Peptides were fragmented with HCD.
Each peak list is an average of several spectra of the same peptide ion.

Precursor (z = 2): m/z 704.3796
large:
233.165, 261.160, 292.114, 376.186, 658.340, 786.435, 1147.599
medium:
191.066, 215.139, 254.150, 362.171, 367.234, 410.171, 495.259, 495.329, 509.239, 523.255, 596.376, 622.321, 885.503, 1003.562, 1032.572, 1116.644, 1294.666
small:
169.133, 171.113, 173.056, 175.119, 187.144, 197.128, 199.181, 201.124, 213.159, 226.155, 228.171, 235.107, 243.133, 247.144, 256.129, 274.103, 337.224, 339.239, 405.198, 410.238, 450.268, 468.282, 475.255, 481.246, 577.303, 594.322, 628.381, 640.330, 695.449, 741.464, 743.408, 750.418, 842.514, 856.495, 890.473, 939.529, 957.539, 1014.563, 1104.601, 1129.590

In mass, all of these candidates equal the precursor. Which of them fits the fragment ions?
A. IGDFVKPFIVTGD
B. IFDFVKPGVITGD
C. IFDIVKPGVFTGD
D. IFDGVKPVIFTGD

Choose B, IFDFVKPGVITGD.

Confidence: 0.99
Identified fragments:
191.066 y2 +GD
292.114 y3 +T
405.198 y4 +I
658.340 y7 +PGV
786.435 y8 +K
885.503 y9 +V
1032.572 y10 +F
1147.599 y11 +D
1294.666 y12 +F
261.160 b2 +IF
376.186 b3 +D
523.255 b4 +F
622.321 b5 +V
750.418 b6 +K
1003.562 b9 +PGV
1116.644 b10 +I
173.056 y2-18
274.103 y3-18
640.330 y7-18
1014.563 y10-18
1129.590 y11-18
233.165 a2
495.259 a4
594.322 a5
187.144 int. IT-28
197.128 int. IT-18
213.159 int. VI
215.139 int. IT
226.155 int. KP
228.171 int. VK
247.144 int. FV
254.150 int. PGV
362.171 int. DFV
367.234 int. PGVI
410.171 int. FDF
468.282 int. PGVIT
509.239 int. FDFV